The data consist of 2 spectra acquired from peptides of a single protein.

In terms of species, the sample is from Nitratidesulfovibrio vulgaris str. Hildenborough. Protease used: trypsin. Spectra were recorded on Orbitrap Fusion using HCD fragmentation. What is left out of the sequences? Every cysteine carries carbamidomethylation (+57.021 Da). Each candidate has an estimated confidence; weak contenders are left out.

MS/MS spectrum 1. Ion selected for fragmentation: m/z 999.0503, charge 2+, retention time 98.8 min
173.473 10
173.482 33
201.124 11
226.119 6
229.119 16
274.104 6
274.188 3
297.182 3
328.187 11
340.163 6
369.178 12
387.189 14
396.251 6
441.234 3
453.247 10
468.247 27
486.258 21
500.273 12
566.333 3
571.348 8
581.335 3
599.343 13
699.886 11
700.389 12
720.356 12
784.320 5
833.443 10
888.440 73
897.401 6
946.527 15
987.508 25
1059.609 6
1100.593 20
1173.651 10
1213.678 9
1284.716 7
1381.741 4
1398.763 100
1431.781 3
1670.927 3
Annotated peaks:
- 274.188: y2
- 720.356: y6
- 833.443: y7
- 946.527: y8
- 1059.609: y9
- 1173.651: y10
- 1398.763: y12
- 699.886: y12 2+
- 229.119: b2
- 328.187: b3
- 486.258: b5
- 599.343: b6
- 1381.741: y12-NH3
- 468.247: b5-H2O
- 581.335: b6-H2O
- 201.124: a2
- 571.348: a6
- 226.119: int(PQ)
- 340.163: int(PQN)
- 453.247: int(IPQN)
- 566.333: int(PQNII)
- 700.389: y12 2+ isotope
Suggested sequence: DLVTGIPQNIIITSEEVR
ID confidence: 0.99

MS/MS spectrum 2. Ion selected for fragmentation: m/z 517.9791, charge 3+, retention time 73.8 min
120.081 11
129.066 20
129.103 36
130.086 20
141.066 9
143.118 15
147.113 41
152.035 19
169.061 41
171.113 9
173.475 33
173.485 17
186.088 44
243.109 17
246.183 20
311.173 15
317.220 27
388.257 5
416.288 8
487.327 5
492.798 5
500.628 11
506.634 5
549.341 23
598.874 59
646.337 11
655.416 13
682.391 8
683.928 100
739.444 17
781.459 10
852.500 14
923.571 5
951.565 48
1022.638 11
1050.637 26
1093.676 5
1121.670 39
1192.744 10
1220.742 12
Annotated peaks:
- 147.113: y1
- 246.183: y2
- 317.220: y3
- 416.288: y4
- 492.798: y9 2+
- 549.341: y10 2+
- 598.874: y11 2+
- 655.416: y12 2+
- 683.928: y13 2+
- 186.088: b2
- 243.109: b3
- 129.103: y1-H2O
- 130.086: y1-NH3
- 739.444: y14-NH3 2+
- 169.061: b2-NH3
- 143.118: int(GI-CO)
- 171.113: int(GI)
Suggested sequence: GQGIVLREPSVVAVK
ID confidence: 0.99

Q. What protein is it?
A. Cell shape-determining protein MreB (mreB-1, Q72DZ0).

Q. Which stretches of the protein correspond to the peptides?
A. GQGIVLREPSVVAVK (31-45), DLVTGIPQNIIITSEEVR (241-258).

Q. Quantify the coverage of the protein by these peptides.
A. 33 of its 346 residues (10%).